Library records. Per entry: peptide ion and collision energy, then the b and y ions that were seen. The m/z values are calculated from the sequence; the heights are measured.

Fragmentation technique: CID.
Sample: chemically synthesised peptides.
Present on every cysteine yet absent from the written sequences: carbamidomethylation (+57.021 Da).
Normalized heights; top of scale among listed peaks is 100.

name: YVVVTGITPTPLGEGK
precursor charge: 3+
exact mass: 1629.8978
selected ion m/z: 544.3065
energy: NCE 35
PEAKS
    (1128.630 1%) b11
    (1069.589 1%) y11
    (1031.577 6%) b10
    (930.529 1%) b9
    (899.483 2%) y9
    (833.477 24%) b8
    (798.436 46%) y8
    (734.424 7%) y15++
    (732.429 20%) b7
    (701.383 7%) y7
    (684.890 35%) y14++
    (635.356 8%) y13++
    (619.345 8%) b6
    (600.335 34%) y6
    (562.324 10%) b5
    (535.298 100%) y11++
    (506.787 15%) y10++
    (503.282 13%) y5
    (461.276 6%) b4
    (450.245 44%) y9++
    (399.721 100%) y8++
    (390.198 16%) y4
    (362.207 12%) b3
    (351.195 2%) y7++
    (333.177 3%) y3
    (300.671 26%) y6++
    (263.139 30%) b2
    (252.145 1%) y5++
    (204.134 4%) y2
    (167.092 1%) y3++

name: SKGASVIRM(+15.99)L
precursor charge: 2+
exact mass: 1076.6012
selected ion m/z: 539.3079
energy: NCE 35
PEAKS
    (990.576 1%) y9
    (946.514 1%) b9
    (862.482 100%) y8
    (805.460 12%) y7
    (799.478 15%) b8
    (734.423 36%) y6
    (647.391 13%) y5
    (643.377 9%) b7
    (548.323 17%) y4
    (530.293 38%) b6
    (495.792 10%) y9++
    (473.761 13%) b9++
    (435.238 15%) y3
    (431.225 4%) b5
    (403.234 1%) y7++
    (400.243 3%) b8++
    (344.193 7%) b4
    (324.199 1%) y5++
    (322.192 1%) b7++
    (279.137 3%) y2
    (273.156 2%) b3
    (216.134 19%) b2
    (216.116 19%) b5++

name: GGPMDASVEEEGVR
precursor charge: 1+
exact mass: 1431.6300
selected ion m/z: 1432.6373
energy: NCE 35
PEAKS
    (1375.616 2%) y13
    (1318.594 5%) y12
    (1258.526 2%) b13
    (1221.542 1%) y11
    (1159.457 1%) b12
    (1102.436 1%) b11
    (1090.501 3%) y10
    (975.474 100%) y9
    (973.393 1%) b10
    (904.437 3%) y8
    (844.351 1%) b9
    (817.405 1%) y7
    (718.337 2%) y6
    (715.308 1%) b8
    (589.294 8%) y5
    (460.251 4%) y4
    (458.170 1%) b5

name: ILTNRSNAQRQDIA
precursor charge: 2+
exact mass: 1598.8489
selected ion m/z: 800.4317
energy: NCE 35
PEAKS
    (1373.688 1%) y12
    (1154.639 2%) b10
    (1002.496 5%) y9
    (998.538 4%) b9
    (915.464 2%) y8
    (870.479 3%) b8
    (755.908 13%) b13++
    (730.384 2%) y6
    (699.366 100%) b12++
    (687.348 3%) y12++
    (685.399 2%) b6
    (641.852 3%) b11++
    (636.824 1%) y11++
    (602.326 3%) y5
    (598.367 7%) b5
    (579.802 2%) y10++
    (577.823 7%) b10++
    (501.752 1%) y9++
    (458.236 1%) y8++
    (446.225 1%) y4
    (442.266 1%) b4
    (435.743 1%) b8++
    (401.214 1%) y7++
    (400.225 1%) b7++
    (328.223 1%) b3
    (318.166 1%) y3
    (227.175 1%) b2

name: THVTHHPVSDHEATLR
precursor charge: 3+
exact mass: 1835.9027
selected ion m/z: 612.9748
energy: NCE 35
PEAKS
    (1261.628 3%) y11
    (1124.569 41%) y10
    (1111.528 5%) b10
    (1027.517 4%) y9
    (996.501 1%) b9
    (928.448 25%) y8
    (909.469 3%) b8
    (841.416 6%) y7
    (831.903 3%) b15++
    (810.401 1%) b7
    (799.905 100%) y14++
    (775.361 3%) b14++
    (750.371 48%) y13++
    (726.389 27%) y6
    (724.837 3%) b13++
    (713.348 31%) b6
    (699.847 13%) y12++
    (689.318 6%) b12++
    (631.318 19%) y11++
    (624.797 3%) b11++
    (589.330 15%) y5
    (576.289 11%) b5
    (562.788 69%) y10++
    (556.268 23%) b10++
    (514.262 2%) y9++
    (498.754 2%) b9++
    (464.728 9%) y8++
    (460.288 15%) y4
    (455.238 10%) b8++
    (439.230 5%) b4
    (421.212 4%) y7++
    (405.704 2%) b7++
    (389.251 2%) y3
    (363.698 14%) y6++
    (357.178 6%) b6++
    (338.182 23%) b3
    (295.169 1%) y5++
    (288.203 1%) y2
    (239.114 33%) b2
    (195.129 9%) y3++
    (175.119 1%) y1

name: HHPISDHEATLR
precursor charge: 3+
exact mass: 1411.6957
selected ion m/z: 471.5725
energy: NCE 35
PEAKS
    (1138.585 1%) y10
    (1041.532 1%) y9
    (1024.459 1%) b9
    (928.448 7%) y8
    (841.416 1%) y7
    (824.380 1%) b7
    (726.389 4%) y6
    (687.321 6%) b6
    (638.326 21%) y11++
    (589.330 12%) y5
    (572.294 1%) b5
    (569.796 100%) y10++
    (563.257 1%) b10++
    (521.270 3%) y9++
    (512.733 2%) b9++
    (485.262 1%) b4
    (477.215 1%) b8++
    (464.728 3%) y8++
    (460.288 15%) y4
    (421.212 1%) y7++
    (412.694 5%) b7++
    (389.251 3%) y3
    (372.178 1%) b3
    (363.698 15%) y6++
    (344.164 2%) b6++
    (288.203 1%) y2
    (275.125 34%) b2
    (243.135 1%) b4++
    (195.129 1%) y3++
    (175.119 1%) y1
    (138.066 1%) b2++

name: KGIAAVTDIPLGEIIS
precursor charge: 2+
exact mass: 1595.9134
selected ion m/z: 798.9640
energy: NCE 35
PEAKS
    (1411.804 1%) y14
    (1378.794 7%) b14
    (1298.720 1%) y13
    (1265.710 12%) b13
    (1227.683 1%) y12
    (1156.646 1%) y11
    (1136.667 1%) b12
    (1079.646 6%) b11
    (1057.578 6%) y10
    (966.562 1%) b10
    (956.530 1%) y9
    (869.509 40%) b9
    (841.503 3%) y8
    (756.425 4%) b8
    (746.443 62%) b15++
    (728.419 28%) y7
    (689.901 100%) b14++
    (641.398 3%) b7
    (633.359 51%) b13++
    (631.366 1%) y6
    (568.837 1%) b12++
    (540.350 10%) b6
    (540.327 10%) b11++
    (518.282 1%) y5
    (461.261 1%) y4
    (441.282 2%) b5
    (435.258 1%) b9++
    (370.245 1%) b4
    (332.218 1%) y3
    (299.208 1%) b3

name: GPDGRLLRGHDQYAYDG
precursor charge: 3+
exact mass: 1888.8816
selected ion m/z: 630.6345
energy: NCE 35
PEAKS
    (1174.608 1%) b11
    (1025.396 1%) y9
    (968.374 1%) y8
    (922.522 1%) b9
    (916.937 1%) y16++
    (907.932 3%) b16++
    (868.411 1%) y15++
    (865.500 1%) b8
    (850.419 87%) b15++
    (831.316 1%) y7
    (810.898 3%) y14++
    (782.387 1%) y13++
    (768.887 100%) b14++
    (733.368 24%) b13++
    (716.289 3%) y6
    (709.399 1%) b7
    (704.336 1%) y12++
    (651.837 9%) b12++
    (647.794 1%) y11++
    (596.315 2%) b6
    (591.252 1%) y10++
    (588.230 18%) y5
    (587.807 18%) b11++
    (530.294 6%) b10++
    (513.202 36%) y9++
    (483.231 1%) b5
    (433.254 1%) b8++
    (425.167 1%) y4
    (355.203 1%) b7++
    (354.130 6%) y3
    (327.130 2%) b4
    (298.661 1%) b6++
    (270.108 1%) b3
    (242.119 1%) b5++
    (191.066 3%) y2

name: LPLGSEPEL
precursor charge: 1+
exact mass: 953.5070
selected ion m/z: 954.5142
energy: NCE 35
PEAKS
    (841.430 22%) y8
    (823.420 38%) b8
    (744.377 8%) y7
    (694.377 3%) b7
    (631.293 5%) y6
    (597.324 100%) b6
    (574.272 1%) y5
    (487.240 2%) y4
    (468.282 4%) b5
    (381.250 6%) b4
    (358.197 21%) y3
    (324.228 3%) b3